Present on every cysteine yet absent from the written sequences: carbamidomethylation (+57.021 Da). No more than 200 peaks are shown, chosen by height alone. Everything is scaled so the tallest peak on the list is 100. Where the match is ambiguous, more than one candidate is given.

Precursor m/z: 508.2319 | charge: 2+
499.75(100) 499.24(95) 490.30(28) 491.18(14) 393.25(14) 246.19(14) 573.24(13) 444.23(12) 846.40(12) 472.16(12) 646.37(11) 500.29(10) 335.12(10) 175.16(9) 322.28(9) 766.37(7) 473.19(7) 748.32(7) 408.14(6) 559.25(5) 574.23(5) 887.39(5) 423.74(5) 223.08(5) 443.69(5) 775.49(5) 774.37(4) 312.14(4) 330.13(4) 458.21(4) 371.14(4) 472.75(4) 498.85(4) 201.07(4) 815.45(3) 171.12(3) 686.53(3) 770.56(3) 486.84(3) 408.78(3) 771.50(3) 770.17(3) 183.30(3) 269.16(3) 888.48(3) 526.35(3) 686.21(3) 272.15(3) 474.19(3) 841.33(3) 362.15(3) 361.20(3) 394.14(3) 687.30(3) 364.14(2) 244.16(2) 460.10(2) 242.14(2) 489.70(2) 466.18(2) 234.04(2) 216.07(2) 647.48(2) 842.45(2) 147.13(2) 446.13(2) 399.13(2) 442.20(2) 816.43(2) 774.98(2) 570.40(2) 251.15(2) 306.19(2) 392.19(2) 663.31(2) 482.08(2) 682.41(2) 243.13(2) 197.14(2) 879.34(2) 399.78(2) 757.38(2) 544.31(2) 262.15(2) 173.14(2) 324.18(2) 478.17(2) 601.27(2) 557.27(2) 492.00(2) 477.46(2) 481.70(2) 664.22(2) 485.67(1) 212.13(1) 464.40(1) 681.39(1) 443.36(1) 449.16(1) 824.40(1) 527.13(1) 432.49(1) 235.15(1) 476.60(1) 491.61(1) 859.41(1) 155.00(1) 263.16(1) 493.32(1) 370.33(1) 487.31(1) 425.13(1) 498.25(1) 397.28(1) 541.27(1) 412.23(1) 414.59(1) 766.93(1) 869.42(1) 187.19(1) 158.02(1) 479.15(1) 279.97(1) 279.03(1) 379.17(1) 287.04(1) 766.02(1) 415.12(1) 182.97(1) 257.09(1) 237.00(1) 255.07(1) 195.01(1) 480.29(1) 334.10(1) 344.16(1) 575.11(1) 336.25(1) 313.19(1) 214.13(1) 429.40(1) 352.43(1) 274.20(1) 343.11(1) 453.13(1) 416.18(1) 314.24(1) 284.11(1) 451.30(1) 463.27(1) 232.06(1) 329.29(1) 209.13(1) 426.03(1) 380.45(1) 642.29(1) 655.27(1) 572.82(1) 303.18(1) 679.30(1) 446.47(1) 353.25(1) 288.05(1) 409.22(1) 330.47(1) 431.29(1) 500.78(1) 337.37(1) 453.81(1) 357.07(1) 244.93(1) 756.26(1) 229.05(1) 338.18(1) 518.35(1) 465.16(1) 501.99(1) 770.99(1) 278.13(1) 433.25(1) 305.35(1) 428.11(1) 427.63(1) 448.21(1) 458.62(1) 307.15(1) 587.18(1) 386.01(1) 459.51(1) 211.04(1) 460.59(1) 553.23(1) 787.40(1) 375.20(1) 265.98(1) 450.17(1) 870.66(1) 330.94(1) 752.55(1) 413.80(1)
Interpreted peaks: 175.16 = y1 +R, 335.12 = y2 +C, 472.16 = y3 +H, 573.24 = y4 +T, 815.45 = y6 +EL, 201.07 = b2 +EA, 330.13 = b3 +E, 841.33 = b7, 312.14 = b3-H2O, 499.24 = parent-H2O++, 574.23 = y4 isotope, 816.43 = y6 isotope
Assignment: EAELTHCR (confident)
Elemental formula: C40H66N14O15S | Calculated mass: 1014.4553 Da | Intensity explained: 23% | Backbone bonds with an ion: 6 of 7 | Order not shown by the fragments: E1-A2

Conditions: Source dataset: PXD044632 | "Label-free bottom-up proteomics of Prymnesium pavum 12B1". Taxonomy: Prymnesium parvum. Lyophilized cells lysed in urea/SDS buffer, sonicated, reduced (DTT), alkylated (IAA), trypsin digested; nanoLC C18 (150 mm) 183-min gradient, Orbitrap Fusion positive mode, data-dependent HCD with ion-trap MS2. Recorded for this sample: strain: 12B1; material: lyophilized cell pellet; extract: tryptic peptides (urea/SDS lysate). Protease used: trypsin. The mass spectrometer used was Orbitrap Fusion, with CID as the fragmentation method. Expect fragment mass errors of up to 0.5 m/z.